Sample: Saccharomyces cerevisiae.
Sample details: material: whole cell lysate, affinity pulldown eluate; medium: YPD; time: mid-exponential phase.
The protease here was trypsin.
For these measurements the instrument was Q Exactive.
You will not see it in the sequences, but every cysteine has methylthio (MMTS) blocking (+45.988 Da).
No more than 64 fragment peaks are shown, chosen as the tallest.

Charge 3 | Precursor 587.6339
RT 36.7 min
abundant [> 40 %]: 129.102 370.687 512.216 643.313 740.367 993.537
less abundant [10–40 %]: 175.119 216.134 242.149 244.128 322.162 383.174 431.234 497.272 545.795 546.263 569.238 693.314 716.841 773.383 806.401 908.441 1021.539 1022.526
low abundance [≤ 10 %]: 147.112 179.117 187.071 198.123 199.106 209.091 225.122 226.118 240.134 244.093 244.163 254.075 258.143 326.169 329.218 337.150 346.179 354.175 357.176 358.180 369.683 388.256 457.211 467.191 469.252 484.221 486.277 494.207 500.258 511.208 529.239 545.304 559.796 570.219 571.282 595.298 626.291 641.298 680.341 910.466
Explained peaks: 175.119 (y1); 431.234 (y3); 546.263 (y4); 643.313 (y5); 322.162 (y5²⁺); 740.367 (y6); 370.687 (y6²⁺); 910.466 (y8); 595.298 (y10²⁺); 716.841 (y12²⁺); 773.383 (y13²⁺); 216.134 (b2); 329.218 (b3); 908.441 (b8); 559.796 (b10²⁺); 529.239 (y4-NH3); 626.291 (y5-NH3); 198.123 (b2-H2O); 199.106 (b2-NH3); 242.149 (internal IQ); 244.093 (internal QD); 244.128 (internal DK); 337.150 (internal KE(+21.98)G); 357.176 (internal IQD)
Plausible peptides: {"SKIQDKEGIPPDQQR with a sodium ion in place of a proton (+21.982 Da); the site is not settled": "fairly confident, 90%"}
Precursor neutral mass: 1759.880 Da